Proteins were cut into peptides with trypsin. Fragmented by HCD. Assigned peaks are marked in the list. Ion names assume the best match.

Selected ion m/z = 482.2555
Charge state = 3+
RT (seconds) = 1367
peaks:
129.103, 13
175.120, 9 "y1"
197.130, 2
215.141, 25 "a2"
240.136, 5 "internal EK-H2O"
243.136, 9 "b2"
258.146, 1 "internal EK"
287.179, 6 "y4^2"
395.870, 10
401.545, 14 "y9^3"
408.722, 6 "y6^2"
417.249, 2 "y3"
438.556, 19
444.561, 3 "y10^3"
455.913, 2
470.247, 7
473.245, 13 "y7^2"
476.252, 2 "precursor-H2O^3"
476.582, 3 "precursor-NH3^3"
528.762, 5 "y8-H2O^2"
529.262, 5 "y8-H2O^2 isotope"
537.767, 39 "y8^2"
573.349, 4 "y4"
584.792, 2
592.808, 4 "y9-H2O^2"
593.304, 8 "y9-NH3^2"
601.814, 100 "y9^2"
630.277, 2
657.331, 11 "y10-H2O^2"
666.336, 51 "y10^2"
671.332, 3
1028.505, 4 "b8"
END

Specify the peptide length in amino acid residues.
It contains 11 residues.

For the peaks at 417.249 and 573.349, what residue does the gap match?
Measured gap 156.100 versus residue mass 156.101: a match to arginine (R).

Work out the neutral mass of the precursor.
1443.745 Da [(m/z − 1.00728) × 3].

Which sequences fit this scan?
LEKEEQDRLER
Est. probability: 0.99